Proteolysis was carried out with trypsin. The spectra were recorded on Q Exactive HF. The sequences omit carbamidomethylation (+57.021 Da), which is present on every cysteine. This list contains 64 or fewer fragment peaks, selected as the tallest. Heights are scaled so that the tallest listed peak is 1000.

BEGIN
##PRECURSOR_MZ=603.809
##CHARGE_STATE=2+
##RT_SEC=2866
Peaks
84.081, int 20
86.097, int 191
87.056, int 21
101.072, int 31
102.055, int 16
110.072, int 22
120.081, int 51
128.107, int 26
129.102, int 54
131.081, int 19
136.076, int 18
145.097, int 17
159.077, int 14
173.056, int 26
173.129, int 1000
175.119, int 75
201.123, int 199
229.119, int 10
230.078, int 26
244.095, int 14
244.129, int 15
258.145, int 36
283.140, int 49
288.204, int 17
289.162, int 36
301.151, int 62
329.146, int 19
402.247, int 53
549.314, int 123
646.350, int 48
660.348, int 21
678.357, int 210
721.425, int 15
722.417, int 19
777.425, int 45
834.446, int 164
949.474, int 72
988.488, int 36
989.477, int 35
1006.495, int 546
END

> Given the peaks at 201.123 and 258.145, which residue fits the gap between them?
They sit 57.022 apart, and that matches glycine (G) (residue mass 57.021).

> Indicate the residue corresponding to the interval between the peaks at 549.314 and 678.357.
Taking the difference yields 129.043, in agreement with glutamate (E), residue mass 129.043.

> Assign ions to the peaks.
175.119 -> y1; 289.162 -> y2; 402.247 -> y3; 549.314 -> y4; 678.357 -> y5; 777.425 -> y6; 834.446 -> y7; 949.474 -> y8; 1006.495 -> y9; 201.123 -> b2; 258.145 -> b3; 660.348 -> y5-H2O; 988.488 -> y9-H2O; 989.477 -> y9-NH3; 173.129 -> a2; 173.056 -> GN[+0.9840] internal; 229.119 -> VE internal; 230.078 -> GN[+0.9840]G internal; 329.146 -> GN[+0.9840]GV internal; 86.097 -> L/I immonium; 87.056 -> N immonium; 102.055 -> E immonium; 120.081 -> F immonium

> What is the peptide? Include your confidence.
SIGN[+0.9840]GVEFLNR (0.99)

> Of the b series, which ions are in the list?
b2 and b3.

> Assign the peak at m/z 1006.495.
Ion y9 is the peak at m/z 1006.495: the last 9 residues (GNGVEFLNR), charge 1+.

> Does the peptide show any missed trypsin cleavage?
There are none.